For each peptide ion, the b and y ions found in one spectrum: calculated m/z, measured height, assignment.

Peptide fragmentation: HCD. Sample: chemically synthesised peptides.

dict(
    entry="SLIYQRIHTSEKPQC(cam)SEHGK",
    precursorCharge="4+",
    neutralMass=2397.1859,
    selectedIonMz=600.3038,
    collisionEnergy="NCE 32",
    msms=[
    (147.11,276,"y1"),
    (201.12,778,"b2"),
    (204.13,462,"y2"),
    (314.21,125,"b3"),
    (341.19,294,"y3"),
    (471.71,457,"y8++"),
    (535.76,119,"y9++"),
    (557.27,113,"y5"),
    (641.31,350,"y16+++"),
    (643.79,117,"y11++"),
    (694.32,157,"y12++"),
    (695.67,920,"y17+++"),
    (717.30,258,"y6"),
    (733.36,648,"y18+++"),
    (897.44,105,"y15++"),
    (942.41,999,"y8")
]
)

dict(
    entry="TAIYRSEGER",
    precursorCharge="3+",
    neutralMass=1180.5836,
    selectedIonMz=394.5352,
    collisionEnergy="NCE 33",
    msms=[
    (173.09,140,"b2"),
    (175.12,193,"y1"),
    (361.18,91,"y3"),
    (367.18,48,"y6++"),
    (448.71,532,"y7++"),
    (505.26,999,"y8++"),
    (540.78,612,"y9++"),
    (577.26,138,"y5")
]
)

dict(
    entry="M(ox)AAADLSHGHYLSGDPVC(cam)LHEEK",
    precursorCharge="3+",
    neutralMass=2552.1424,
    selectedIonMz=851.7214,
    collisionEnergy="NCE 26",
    msms=[
    (219.08,603,"b2"),
    (290.12,367,"b3"),
    (476.18,128,"b5"),
    (504.22,110,"b10++"),
    (506.25,349,"y8++"),
    (542.26,106,"y4"),
    (585.75,338,"b11++"),
    (589.27,96,"b6"),
    (642.30,137,"b12++"),
    (685.81,85,"b13++"),
    (771.84,698,"b15++"),
    (815.37,241,"y6"),
    (820.36,133,"b16++"),
    (842.39,327,"y14++"),
    (939.43,225,"y16++"),
    (982.95,364,"y17++"),
    (1011.49,999,"y8"),
    (1039.49,101,"y18++"),
    (1097.01,383,"y19++"),
    (1132.52,742,"y20++"),
    (1168.04,652,"y21++"),
    (1183.54,257,"y10"),
    (1203.56,131,"y22++"),
    (1270.57,281,"y11"),
    (1383.66,90,"y12")
]
)